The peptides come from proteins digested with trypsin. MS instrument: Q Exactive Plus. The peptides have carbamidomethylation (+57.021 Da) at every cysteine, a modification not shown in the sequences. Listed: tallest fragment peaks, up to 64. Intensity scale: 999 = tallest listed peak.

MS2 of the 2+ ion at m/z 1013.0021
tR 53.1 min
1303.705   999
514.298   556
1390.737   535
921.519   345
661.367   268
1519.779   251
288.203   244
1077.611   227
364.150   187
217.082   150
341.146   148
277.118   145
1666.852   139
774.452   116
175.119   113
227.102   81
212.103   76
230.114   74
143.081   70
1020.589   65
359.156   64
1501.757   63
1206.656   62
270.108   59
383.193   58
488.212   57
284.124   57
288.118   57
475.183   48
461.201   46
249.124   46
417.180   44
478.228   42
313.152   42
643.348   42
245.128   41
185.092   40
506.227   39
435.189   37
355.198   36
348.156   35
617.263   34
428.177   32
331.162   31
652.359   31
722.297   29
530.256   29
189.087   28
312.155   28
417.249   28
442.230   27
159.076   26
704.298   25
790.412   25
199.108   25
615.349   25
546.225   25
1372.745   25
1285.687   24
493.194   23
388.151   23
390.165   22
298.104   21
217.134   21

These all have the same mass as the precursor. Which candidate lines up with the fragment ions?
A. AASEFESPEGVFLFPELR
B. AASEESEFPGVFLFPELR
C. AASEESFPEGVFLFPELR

Option A.

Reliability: firm, 99%
What each peak is:
143.08  b2
159.08  internal AS
175.12  y1
185.09  internal SP
189.09  internal SE-28
199.11  internal PE-28
212.10  b3-18
217.08  internal SE
217.13  internal FP-28
227.10  internal PE
230.11  b3
245.13  internal FP
249.12  internal EF-28
270.11  internal ASE-18
277.12  internal EF
284.12  internal PEG
288.12  internal ASE
288.20  y2
331.16  a4
341.15  b4-18
359.16  b4
364.15  internal SEF
383.19  internal PEGV
417.25  y3
435.19  internal ASEF
461.20  internal FESP
478.23  a5
488.21  b5-18
493.19  internal SEFE
506.23  b5
514.30  y4
617.26  b6-18
643.35  internal PEGVFL
652.36  y11^2
661.37  y5
722.30  b7
774.45  y6
921.52  y7
1020.59  y8
1077.61  y9
1206.66  y10
1285.69  y11-18
1303.71  y11
1390.74  y12
1501.76  y13-18
1519.78  y13
1666.85  y14